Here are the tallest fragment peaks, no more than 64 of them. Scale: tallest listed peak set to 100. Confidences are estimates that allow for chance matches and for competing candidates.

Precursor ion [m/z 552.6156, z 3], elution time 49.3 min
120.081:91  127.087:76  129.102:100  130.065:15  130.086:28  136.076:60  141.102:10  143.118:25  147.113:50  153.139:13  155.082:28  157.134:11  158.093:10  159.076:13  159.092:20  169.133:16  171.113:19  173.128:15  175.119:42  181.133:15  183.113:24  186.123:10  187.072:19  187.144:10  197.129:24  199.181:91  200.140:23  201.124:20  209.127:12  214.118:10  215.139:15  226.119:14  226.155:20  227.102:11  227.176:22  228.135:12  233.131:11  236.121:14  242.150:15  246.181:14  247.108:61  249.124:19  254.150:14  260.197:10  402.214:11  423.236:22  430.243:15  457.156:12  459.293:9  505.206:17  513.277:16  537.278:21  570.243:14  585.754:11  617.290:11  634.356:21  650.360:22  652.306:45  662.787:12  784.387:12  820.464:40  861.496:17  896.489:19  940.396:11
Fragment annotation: none
Match: no confident match

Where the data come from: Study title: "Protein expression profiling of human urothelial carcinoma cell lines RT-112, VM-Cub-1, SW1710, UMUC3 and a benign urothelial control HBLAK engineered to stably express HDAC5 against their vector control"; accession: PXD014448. Organism(s): Homo sapiens. Conditions of this sample: strain: RT-112; material: cultured cells; genotype: empty vector control; health: urothelial carcinoma; medium: DMEM GlutaMAX with 10% fetal calf serum. Digest: trypsin. The peptide ions were fragmented by HCD; the mass spectrometer was Q Exactive.